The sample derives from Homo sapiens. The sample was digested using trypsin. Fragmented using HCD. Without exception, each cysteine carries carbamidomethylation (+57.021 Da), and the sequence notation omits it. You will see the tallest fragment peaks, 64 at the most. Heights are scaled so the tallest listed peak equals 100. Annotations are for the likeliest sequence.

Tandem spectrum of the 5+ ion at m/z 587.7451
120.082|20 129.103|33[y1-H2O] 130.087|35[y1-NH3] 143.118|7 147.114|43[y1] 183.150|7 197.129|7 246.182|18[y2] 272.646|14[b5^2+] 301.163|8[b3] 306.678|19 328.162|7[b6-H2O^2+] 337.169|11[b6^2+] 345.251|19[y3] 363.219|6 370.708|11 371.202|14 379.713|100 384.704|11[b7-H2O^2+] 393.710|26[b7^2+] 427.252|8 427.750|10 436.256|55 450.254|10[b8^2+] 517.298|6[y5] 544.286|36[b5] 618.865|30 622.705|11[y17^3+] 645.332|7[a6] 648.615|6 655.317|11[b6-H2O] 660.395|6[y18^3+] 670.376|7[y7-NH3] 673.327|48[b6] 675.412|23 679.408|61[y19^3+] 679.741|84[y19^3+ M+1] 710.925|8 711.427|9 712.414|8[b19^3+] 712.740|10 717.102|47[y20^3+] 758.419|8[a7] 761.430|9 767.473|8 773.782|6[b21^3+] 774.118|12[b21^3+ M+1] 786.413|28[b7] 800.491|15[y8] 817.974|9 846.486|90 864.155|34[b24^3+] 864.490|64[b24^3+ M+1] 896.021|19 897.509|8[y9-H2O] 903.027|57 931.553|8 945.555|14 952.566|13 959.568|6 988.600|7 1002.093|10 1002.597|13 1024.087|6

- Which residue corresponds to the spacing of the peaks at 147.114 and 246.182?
  gap=99.068; residue=valine (V); residue mass=99.068

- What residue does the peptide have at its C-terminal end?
  Lysine, K.

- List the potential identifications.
  GSRKDEILGIANNRLIRIDLAVGDVVK
Match probability: 99%